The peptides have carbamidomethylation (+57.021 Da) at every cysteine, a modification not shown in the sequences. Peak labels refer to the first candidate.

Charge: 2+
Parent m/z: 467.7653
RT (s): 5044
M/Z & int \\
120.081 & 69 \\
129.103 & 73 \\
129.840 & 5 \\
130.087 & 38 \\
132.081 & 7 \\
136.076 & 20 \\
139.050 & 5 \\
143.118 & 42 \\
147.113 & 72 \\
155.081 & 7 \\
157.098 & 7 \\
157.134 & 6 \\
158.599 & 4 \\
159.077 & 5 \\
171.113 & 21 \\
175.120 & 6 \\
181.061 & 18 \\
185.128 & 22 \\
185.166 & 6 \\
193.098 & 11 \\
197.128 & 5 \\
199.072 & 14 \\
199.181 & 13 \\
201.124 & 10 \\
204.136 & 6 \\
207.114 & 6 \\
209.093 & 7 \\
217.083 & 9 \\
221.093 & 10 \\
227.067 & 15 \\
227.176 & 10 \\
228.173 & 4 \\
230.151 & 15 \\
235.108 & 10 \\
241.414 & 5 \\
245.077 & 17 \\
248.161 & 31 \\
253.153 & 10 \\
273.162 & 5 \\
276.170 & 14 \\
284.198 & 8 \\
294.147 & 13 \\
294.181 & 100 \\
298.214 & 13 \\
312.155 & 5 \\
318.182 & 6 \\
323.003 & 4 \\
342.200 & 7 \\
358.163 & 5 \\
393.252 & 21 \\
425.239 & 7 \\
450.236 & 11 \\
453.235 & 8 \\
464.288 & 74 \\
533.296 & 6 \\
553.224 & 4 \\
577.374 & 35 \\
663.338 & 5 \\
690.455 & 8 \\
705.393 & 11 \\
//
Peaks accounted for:
mz,ion
147.113,y_1
294.181,y_2
393.252,y_3
464.288,y_4
577.374,y_5
690.455,y_6
245.077,b_2
358.163,b_3
129.103,y_1-18
130.087,y_1-17
276.170,y_2-18
227.067,b_2-18
453.235,b_4-18
217.083,a_2
143.118,AV-28 internal
157.134,IA-28 internal
171.113,AV internal
185.128,IA internal
199.181,LI-28 internal
227.176,LI internal
284.198,IAV internal
298.214,LIA internal
318.182,AVF internal
342.200,DLI internal
120.081,F immonium
Likeliest peptide: EDLIAVFK
How sure: very strong
Modifications: none
Theoretical neutral mass: 933.5171 Da
Mass error: -1.2 ppm
Cleavages seen: 6 of 7

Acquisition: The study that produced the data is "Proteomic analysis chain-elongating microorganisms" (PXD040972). Conditions of this sample: organism: Clostridium kluyveri-dominated enrichment culture; material: cell pellet; medium: mineral medium. The proteins underwent trypsin digestion. The fragmentation method was HCD, and the measurements were made on Q Exactive.